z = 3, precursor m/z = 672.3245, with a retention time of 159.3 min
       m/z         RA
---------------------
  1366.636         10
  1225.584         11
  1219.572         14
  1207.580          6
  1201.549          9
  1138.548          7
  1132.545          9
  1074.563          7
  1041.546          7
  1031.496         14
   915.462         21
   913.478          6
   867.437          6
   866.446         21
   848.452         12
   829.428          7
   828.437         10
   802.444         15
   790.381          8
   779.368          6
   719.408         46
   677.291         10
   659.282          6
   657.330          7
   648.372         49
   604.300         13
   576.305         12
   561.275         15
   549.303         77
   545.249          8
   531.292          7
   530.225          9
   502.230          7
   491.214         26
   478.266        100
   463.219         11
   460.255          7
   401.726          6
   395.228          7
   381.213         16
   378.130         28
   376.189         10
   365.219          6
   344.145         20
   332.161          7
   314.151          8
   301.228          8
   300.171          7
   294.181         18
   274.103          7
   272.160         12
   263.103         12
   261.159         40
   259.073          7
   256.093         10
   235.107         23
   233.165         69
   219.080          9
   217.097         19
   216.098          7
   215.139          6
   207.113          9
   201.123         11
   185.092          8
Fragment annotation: 185.092 = int(PS), 207.113 = int(SF-28), 216.098 = int(SQ), 217.097 = int(SF-18), 219.080 = int(M(ox)A), 233.165 = a2, 235.107 = int(SF), 261.159 = b2, 263.103 = int(FD), 294.181 = y2, 300.171 = int(IW), 314.151 = int(PSF-18), 332.161 = int(PSF), 344.145 = int(DDI), 376.189 = b3, 378.130 = int(FDD), 381.213 = y3, 460.255 = y4-18, 463.219 = a4, 478.266 = y4, 491.214 = b4, 502.230 = int(DIWS), 530.225 = int(DDIW), 531.292 = y5-18, 549.303 = y5, 576.305 = a5, 604.300 = b5, 648.372 = y6, 719.408 = y7, 790.381 = b6, 802.444 = y8-64, 866.446 = y8, 1074.563 = y11-64, 1138.548 = y11, 1207.580 = y12-18, 1225.584 = y12
Putative peptide: LFDDIWSGSQM(ox)AVAPSFK, probability 99%
Calculated mass: 2013.9506 Da | Precursor mass error: +0.5 ppm | Share of listed intensity explained: 74% | Taxon: Chlorobaculum tepidum | Order not fixed by the main ion series: L1-F2, G8-Q10, F17-K18

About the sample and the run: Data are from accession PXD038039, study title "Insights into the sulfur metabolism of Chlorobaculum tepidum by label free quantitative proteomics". In terms of species, the sample is from Chlorobaculum tepidum TLS. Sample conditions: material: whole cell lysate; time: 40 hours post incubation. The proteins had been digested by trypsin. Fragmentation type: HCD.